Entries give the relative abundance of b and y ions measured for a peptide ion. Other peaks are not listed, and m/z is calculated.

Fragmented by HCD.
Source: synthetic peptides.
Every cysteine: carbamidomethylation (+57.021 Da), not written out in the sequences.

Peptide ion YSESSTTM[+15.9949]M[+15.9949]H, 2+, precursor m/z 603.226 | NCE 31
156.08 211 y1,
251.10 854 b2,
303.11 263 y2,
326.63 62 y5^2,
370.14 57 y6^2,
380.15 150 b3,
413.66 85 y7^2,
450.15 330 y3,
467.18 153 b4,
478.18 79 y8^2,
521.69 152 y9^2,
551.20 540 y4,
554.21 35 b5,
652.24 592 y5,
739.27 726 y6,
826.31 1000 y7,
955.35 435 y8,
1042.38 482 y9

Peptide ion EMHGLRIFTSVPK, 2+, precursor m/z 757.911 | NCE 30
147.11 93 y1,
244.17 1000 y2,
343.23 27 y3,
398.15 37 b3,
430.27 21 y4,
455.17 6 b4,
492.76 6 b8^2,
531.31 17 y5,
543.28 34 b9^2,
586.80 138 b10^2,
636.33 66 b11^2,
693.39 37 y12^2,
724.36 17 b6,
837.44 15 b7,
984.51 21 b8,
1085.56 7 b9,
1117.67 32 y10,
1172.59 91 b10,
1271.66 592 b11

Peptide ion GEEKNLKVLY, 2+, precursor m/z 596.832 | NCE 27
182.08 259 y1,
187.07 291 b2,
295.17 642 y2,
316.11 65 b3,
394.23 46 y3,
400.22 99 b7^2,
439.28 91 y7^2,
444.21 54 b4,
449.75 479 b8^2,
503.80 289 y8^2,
506.30 1000 b9^2,
522.33 106 y4,
558.25 84 b5,
635.41 49 y5,
671.34 326 b6,
749.46 124 y6,
799.43 245 b7,
877.55 73 y7,
898.50 472 b8,
1006.59 52 y8,
1011.58 87 b9

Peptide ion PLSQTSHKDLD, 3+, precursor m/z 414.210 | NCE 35
134.04 1000 y1,
211.14 843 b2,
247.13 272 y2,
298.18 377 b3,
314.16 165 y5^2,
357.67 90 y6^2,
426.23 228 b4,
490.25 973 y4,
497.75 62 b9^2,
515.74 144 y9^2,
527.28 56 b5,
572.29 64 y10^2,
627.31 683 y5,
714.34 367 y6,
751.37 43 b7,
815.39 427 y7,
1030.48 151 y9

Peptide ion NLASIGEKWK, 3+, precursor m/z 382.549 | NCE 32
147.11 708 y1,
228.13 136 b2,
231.15 42 y3^2,
324.18 131 y5^2,
333.19 309 y2,
380.72 142 y6^2,
407.23 102 b8^2,
424.24 159 y7^2,
459.76 104 y8^2,
500.27 105 b9^2,
516.30 331 y9^2,
647.35 1000 y5,
760.44 151 y6,
813.45 74 b8,
847.47 80 y7

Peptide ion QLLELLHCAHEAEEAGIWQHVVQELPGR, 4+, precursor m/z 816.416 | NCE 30
175.12 32 y1,
242.15 279 b2,
329.19 354 y3,
355.23 128 b3,
442.28 187 y4,
484.28 35 b4,
517.79 278 y9^2,
571.32 143 y5,
674.86 142 y11^2,
699.38 307 y6,
708.36 37 b12^2,
729.03 91 y19^3,
759.91 140 y13^2,
789.38 36 b20^3,
795.43 128 y14^2,
798.45 1000 y7,
806.05 139 y21^3,
837.40 119 b14^2,
851.74 333 y22^3,
859.95 116 y15^2,
872.92 39 b15^2,
889.43 221 y23^3,
897.52 423 y8,
901.43 138 b16^2,
924.47 161 y16^2,
927.13 225 y24^3,
957.97 44 b17^2,
959.99 254 y17^2,
970.14 206 y25^3,
1007.84 349 y26^3,
1024.51 151 y18^2,
1034.57 350 y9,
1045.53 43 y27^3,
1093.04 91 y19^2,
1128.56 42 y20^2,
1162.63 114 y10,
1348.71 106 y11

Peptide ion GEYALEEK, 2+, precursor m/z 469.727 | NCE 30
147.11 163 y1,
187.07 497 b2,
276.16 275 y2,
350.13 151 b3,
376.69 132 y6^2,
405.20 222 y3,
421.17 34 b4,
518.28 492 y4,
589.32 778 y5,
752.38 1000 y6

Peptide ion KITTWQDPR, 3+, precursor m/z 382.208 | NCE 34
136.59 19 y2^2,
175.12 326 y1,
194.10 3 y3^2,
242.19 25 b2,
272.17 1000 y2,
343.23 20 b3,
387.20 23 y3,
444.28 44 b4,
515.26 41 y4,
630.36 8 b5

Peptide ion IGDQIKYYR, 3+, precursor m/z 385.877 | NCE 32
171.11 16 b2,
175.12 207 y1,
286.14 7 b3,
315.17 45 y4^2,
338.18 191 y2,
371.72 23 y5^2,
414.20 40 b4,
435.75 48 y6^2,
493.26 75 y7^2,
501.25 643 y3,
521.77 351 y8^2,
629.34 1000 y4,
742.42 412 y5,
870.48 72 y6